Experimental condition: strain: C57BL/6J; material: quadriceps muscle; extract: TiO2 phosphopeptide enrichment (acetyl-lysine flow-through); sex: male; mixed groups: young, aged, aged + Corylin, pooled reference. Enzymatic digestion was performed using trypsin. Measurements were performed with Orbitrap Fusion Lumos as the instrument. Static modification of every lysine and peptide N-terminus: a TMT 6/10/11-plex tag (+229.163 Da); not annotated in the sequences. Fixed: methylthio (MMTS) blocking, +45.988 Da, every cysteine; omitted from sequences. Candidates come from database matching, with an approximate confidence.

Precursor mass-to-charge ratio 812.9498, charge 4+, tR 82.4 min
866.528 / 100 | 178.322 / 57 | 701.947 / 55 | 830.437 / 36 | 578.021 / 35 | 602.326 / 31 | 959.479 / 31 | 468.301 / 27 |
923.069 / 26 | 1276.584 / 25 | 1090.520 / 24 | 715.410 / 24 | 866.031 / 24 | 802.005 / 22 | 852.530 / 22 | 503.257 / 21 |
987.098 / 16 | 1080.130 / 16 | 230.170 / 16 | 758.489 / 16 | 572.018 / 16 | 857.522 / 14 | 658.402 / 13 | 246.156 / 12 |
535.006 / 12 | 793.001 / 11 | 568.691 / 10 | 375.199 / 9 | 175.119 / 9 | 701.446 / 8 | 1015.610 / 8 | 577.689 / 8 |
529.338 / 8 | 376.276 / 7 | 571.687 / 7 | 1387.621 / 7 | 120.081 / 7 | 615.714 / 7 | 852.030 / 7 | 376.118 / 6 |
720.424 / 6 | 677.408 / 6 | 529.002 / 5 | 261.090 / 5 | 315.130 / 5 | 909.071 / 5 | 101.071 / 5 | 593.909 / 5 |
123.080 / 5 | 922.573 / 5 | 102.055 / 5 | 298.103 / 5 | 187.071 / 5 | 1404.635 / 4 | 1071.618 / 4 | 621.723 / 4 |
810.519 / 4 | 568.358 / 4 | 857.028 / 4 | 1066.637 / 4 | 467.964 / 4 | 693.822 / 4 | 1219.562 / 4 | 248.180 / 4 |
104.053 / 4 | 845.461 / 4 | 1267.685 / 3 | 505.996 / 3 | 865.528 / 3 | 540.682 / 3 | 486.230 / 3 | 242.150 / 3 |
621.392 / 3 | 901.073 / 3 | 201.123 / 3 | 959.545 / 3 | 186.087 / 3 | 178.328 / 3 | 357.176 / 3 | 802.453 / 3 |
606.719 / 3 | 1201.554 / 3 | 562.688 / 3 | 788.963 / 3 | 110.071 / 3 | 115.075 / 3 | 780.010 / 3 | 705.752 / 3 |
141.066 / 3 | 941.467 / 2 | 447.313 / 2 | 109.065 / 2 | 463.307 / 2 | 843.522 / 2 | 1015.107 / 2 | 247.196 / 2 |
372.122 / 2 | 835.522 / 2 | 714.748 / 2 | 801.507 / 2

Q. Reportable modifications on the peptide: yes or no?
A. Modified: yes (deamidation on Q9).

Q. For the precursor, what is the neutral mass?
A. First m/z − 1.00728, then × 4: 3247.770 Da.

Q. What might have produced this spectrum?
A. KKLETDISQ(deam)IQGEMEDIVQEAR
Probability: 0.95
Other possibilities: none

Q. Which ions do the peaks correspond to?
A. 175.119 y1, 246.156 y2, 375.199 y3, 503.257 y4, 602.326 y5, 715.410 y6, 830.437 y7, 959.479 y8, 1090.520 y9, 1219.562 y10, 1276.584 y11, 1404.635 y12, 593.909 b4^2, 701.947 b6^2, 468.301 b6^3, 758.489 b7^2, 505.996 b7^3, 802.005 b8^2, 535.006 b8^3, 866.528 b9^2, 578.021 b9^3, 923.069 b10^2, 615.714 b10^3, 987.098 b11^2, 658.402 b11^3, 1015.610 b12^2, 677.408 b12^3, 1080.130 b13^2, 720.424 b13^3, 1267.685 b16^2, 845.461 b16^3, 486.230 y4-17, 941.467 y8-18, 1201.554 y10-18, 1387.621 y12-17, 693.822 y12-18^2, 793.001 b8-18^2, 857.522 b9-18^2, 1071.618 b13-17^2, 186.087 internal QG, 187.071 internal GE, 201.123 internal IS, 242.150 internal IQ, 261.090 internal EM, 315.130 internal QGE, 357.176 internal VQE, 376.118 internal MED, 101.071 Q immonium, 102.055 E immonium, 104.053 M immonium, 230.170 cleaved tag

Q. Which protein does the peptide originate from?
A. Myosin-2 (Myh2, G3UW82), residues 1735 to 1756; the same sequence is also encoded elsewhere (other genes: 2).

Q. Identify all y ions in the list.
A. y1, y2, y3, y4, y5, y6, y7, y8, y9, y10, y11 and y12.